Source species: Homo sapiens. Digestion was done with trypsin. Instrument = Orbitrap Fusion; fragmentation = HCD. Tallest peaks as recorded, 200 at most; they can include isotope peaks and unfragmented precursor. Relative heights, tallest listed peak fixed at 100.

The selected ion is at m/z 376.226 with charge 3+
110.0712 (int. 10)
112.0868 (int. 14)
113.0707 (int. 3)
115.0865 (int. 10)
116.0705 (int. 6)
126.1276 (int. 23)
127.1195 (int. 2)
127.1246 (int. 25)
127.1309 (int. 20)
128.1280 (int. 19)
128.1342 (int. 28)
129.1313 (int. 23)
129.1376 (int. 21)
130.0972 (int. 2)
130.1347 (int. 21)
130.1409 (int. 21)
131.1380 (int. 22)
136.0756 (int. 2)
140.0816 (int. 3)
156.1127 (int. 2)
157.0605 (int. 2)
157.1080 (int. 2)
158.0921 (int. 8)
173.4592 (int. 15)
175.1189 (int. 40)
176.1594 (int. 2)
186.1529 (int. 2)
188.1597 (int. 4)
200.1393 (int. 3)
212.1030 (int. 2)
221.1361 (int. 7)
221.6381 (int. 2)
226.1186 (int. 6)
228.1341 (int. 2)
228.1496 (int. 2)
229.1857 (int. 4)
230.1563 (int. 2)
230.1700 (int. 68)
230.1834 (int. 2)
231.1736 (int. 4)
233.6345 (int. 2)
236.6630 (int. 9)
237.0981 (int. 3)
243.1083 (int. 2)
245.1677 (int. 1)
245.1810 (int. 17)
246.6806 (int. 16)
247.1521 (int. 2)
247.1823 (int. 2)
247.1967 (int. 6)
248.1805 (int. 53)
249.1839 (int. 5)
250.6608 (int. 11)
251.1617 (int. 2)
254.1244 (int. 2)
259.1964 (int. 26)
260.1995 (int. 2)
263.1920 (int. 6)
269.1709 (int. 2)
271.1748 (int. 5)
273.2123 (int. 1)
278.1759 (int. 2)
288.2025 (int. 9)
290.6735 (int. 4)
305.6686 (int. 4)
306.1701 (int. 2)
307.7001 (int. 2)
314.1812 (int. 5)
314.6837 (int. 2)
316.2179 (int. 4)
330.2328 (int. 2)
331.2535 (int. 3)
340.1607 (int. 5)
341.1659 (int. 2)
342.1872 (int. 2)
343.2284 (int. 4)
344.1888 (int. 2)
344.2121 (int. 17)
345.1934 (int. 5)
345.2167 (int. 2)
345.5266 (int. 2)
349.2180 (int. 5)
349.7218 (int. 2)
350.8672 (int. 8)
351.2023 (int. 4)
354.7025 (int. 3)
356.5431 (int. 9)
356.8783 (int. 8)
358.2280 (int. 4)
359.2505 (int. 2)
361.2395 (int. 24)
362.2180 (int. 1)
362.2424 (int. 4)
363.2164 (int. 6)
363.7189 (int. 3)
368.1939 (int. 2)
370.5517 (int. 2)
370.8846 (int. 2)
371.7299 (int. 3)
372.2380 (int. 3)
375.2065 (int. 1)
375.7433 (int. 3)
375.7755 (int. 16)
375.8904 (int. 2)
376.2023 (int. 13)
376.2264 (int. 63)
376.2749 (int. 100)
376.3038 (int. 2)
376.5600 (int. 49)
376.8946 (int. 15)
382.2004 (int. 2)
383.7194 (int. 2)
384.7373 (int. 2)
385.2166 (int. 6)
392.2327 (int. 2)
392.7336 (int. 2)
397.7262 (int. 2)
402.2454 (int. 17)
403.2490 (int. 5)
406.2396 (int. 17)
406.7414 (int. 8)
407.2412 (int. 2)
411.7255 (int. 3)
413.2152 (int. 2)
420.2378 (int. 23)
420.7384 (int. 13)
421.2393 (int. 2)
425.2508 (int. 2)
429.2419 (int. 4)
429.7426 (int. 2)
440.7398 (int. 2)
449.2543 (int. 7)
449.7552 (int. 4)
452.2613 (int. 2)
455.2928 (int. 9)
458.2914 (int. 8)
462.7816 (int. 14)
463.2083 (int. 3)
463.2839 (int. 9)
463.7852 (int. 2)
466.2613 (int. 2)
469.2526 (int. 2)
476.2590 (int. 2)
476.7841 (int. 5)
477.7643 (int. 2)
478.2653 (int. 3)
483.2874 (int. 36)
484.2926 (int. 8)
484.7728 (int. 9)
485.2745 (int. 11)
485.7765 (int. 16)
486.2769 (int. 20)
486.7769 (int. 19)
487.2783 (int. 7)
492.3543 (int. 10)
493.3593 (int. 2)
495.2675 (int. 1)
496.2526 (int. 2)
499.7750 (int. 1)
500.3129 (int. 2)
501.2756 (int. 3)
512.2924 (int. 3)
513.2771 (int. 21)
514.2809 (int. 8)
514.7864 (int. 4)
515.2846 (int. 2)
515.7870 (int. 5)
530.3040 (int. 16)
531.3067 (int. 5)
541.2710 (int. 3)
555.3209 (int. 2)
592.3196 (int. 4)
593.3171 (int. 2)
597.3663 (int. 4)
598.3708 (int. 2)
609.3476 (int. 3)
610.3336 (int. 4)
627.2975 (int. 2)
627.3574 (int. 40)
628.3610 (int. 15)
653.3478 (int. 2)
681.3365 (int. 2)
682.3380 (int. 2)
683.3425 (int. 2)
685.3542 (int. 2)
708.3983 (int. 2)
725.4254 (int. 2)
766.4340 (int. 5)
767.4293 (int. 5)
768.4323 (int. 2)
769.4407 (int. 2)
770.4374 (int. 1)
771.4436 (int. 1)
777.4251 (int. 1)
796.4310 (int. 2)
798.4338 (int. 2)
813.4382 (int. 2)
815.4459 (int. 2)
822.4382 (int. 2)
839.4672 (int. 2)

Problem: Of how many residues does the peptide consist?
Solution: Its length is 7 residues.

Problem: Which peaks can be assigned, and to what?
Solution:
mz,ion
175.1189,y1 +R
288.2025,y2 +L
402.2454,y3 +N
530.3040,y4 +Q
627.3574,y5 +P
314.1812,y5^2
392.2327,y6^2 +R
344.2121,b1 +[+229.1629]-N
500.3129,b2 +R
250.6608,b2^2
597.3663,b3 +P
725.4254,b4 +Q
363.2164,b4^2
839.4672,b5 +N
420.2378,b5^2
476.7841,b6^2 +L
157.1080,y1-H2O
158.0921,y1-NH3
271.1748,y2-NH3
385.2166,y3-NH3
512.2924,y4-H2O
513.2771,y4-NH3
610.3336,y5-NH3
305.6686,y5-NH3^2
766.4340,y6-NH3
383.7194,y6-NH3^2
483.2874,b2-NH3
290.6735,b3-NH3^2
708.3983,b4-NH3
354.7025,b4-NH3^2
822.4382,b5-NH3
411.7255,b5-NH3^2
316.2179,a1
370.5517,p-NH3^3
376.2264,p^3
340.1607,PQN internal
112.0868,immonium R-NH3
230.1700,tag ion
126.1276,reporter ion
127.1195,reporter ion
127.1246,reporter ion
127.1309,reporter ion
128.1280,reporter ion
128.1342,reporter ion
129.1313,reporter ion
129.1376,reporter ion
130.1347,reporter ion
130.1409,reporter ion
131.1380,reporter ion
231.1736,tag ion+i
251.1617,b2^2+i
306.1701,y5-NH3^2+i
314.6837,y5^2+i
341.1659,PQN internal+i
345.2167,b1+i
363.7189,b4^2+i
370.8846,p-NH3^3+i
376.5600,p^3+i
376.8946,p^3+2i
392.7336,y6^2+i
403.2490,y3+i
420.7384,b5^2+i
421.2393,b5^2+2i
484.2926,b2-NH3+i
514.2809,y4-NH3+i
515.2846,y4-NH3+2i
531.3067,y4+i
598.3708,b3+i
628.3610,y5+i

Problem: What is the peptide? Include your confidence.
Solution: [+229.1629]-NRPQNLR 0.99

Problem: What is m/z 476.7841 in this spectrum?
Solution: m/z 476.7841 corresponds to b6^2, i.e. the first 6 residues (NRPQNL), charge 2+.

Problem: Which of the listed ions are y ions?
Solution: y1, y2, y3, y4, y5 and y6.